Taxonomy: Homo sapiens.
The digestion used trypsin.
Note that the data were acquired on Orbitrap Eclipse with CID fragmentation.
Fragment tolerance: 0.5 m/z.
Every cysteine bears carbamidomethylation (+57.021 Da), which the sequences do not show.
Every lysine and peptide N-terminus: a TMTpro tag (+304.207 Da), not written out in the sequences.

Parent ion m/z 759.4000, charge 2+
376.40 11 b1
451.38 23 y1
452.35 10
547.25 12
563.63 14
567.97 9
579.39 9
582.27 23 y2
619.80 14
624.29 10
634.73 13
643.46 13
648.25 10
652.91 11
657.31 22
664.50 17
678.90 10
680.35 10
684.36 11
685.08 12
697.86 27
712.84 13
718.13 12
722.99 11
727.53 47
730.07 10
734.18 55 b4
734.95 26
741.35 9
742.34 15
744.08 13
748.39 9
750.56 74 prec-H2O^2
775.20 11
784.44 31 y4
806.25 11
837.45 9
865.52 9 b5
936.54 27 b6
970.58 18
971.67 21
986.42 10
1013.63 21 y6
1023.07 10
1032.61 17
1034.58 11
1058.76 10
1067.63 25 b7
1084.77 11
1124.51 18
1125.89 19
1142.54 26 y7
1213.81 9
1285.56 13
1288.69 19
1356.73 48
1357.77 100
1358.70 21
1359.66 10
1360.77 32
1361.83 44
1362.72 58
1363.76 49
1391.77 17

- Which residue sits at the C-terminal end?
  Residue: lysine (K).

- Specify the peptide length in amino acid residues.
  The peptide is 8 residues long.

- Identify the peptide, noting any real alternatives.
  AENDMAMK (99%)